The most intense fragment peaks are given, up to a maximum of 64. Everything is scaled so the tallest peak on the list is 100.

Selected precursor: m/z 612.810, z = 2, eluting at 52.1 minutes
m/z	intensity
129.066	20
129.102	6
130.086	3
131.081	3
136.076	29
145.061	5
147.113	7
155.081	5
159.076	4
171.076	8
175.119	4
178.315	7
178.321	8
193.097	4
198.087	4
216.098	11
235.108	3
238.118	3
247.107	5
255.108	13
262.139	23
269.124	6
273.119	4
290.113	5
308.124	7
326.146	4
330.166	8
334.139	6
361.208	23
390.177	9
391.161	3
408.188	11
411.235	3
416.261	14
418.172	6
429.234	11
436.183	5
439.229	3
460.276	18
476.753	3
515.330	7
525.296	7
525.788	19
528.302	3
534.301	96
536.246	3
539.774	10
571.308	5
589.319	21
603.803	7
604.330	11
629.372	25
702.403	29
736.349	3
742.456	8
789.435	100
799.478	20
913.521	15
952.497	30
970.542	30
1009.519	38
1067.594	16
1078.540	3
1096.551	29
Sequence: GASGYSLEVVDK
How sure: confident, 99%
Other contenders: none
Calculated mass: 1223.6034 Da; Precursor neutral mass: 1223.605 Da; Order not fixed by the main ion series: G1-A2
Peak identities: 129.066 = b2; 129.102 = y1-H2O; 130.086 = y1-NH3; 136.076 = imm. Y; 145.061 = int(SG); 147.113 = y1; 198.087 = b3-H2O; 216.098 = b3; 255.108 = b4-H2O; 262.139 = y2; 273.119 = b4; 290.113 = int(SGY-H2O); 308.124 = int(SGY); 330.166 = int(SLE); 361.208 = y3; 408.188 = a5; 418.172 = b5-H2O; 429.234 = int(SLEV); 436.183 = b5; 460.276 = y4; 476.753 = y8 2+; 539.774 = y10-H2O 2+; 571.308 = y5-H2O; 589.319 = y5; 603.803 = precursor-H2O 2+; 702.403 = y6; 789.435 = y7; 952.497 = y8; 1009.519 = y9; 1078.540 = y10-H2O; 1096.551 = y10
Probably mixed in: GTPGNGINVGALR [z=2] - 159.076 = b2; 175.119 = y1; 416.261 = y4; 515.330 = y5; 629.372 = y6; 742.456 = y7; 799.478 = y8; 913.521 = y9; 970.542 = y10; 1067.594 = y11

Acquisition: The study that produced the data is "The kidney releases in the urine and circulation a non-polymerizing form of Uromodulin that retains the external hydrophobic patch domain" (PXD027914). Proteolysis: trypsin. The fragments were produced by HCD.